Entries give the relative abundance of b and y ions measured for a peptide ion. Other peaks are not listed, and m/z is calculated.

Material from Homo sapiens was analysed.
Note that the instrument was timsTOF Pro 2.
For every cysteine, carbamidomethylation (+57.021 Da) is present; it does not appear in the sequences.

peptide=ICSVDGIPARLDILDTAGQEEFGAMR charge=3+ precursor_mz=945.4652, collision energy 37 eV
274.1220 81 b2
306.1594 25 y2
361.1540 38 b3
434.2180 100 y4
460.2224 35 b4
484.2188 31 y8^2+
512.7295 45 y9^2+
548.2480 25 y10^2+
575.2494 84 b5
581.2864 20 y5
591.8186 43 b11^2+
598.7719 52 y11^2+
632.2708 15 b6
649.3321 62 b12^2+
656.2853 9 y12^2+
705.8741 21 b13^2+
710.3290 30 y6
745.3549 58 b7
762.4161 48 b14^2+
819.9296 49 b15^2+
839.3716 21 y7
842.4077 11 b8
870.4535 22 b16^2+
905.9720 11 b17^2+
934.4827 37 b18^2+
961.4755 54 y17^2+
967.4302 74 y8
996.9940 28 y18^2+
998.5120 21 b19^2+
1024.4517 66 y9
1045.5204 54 y19^2+
1063.0333 87 b20^2+
1095.4888 30 y10
1102.0624 20 y20^2+
1127.5547 19 b21^2+
1130.5731 38 y21^2+
1182.6300 21 b11
1188.0867 75 y22^2+
1196.5365 74 y11
1201.0889 43 b22^2+
1229.5996 31 b23^2+
1237.6208 41 y23^2+
1265.1182 54 b24^2+
1281.1368 38 y24^2+
1297.6569 10 b12
1311.5634 9 y12
1361.1522 38 y25^2+
1410.7410 12 b13
1424.6475 11 y13
1523.8251 41 b14

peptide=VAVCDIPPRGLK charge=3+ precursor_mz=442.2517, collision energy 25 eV
334.2161 92 y6^2+
448.2716 91 y8^2+
473.3195 15 y4
528.2869 62 y9^2+
533.2791 35 b10^2+
570.3722 100 y5
577.8212 17 y10^2+
658.3229 18 b6
667.4250 61 y6
780.5090 73 y7
895.5359 52 y8
1008.5295 17 b9
1055.5667 36 y9

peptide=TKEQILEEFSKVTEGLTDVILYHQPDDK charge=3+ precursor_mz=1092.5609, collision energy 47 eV
262.1397 19 y2
487.2511 54 b4
807.4121 100 y14^2+
842.4618 74 b7
902.4003 20 y7
1079.5549 98 y19^2+
1443.7114 44 y12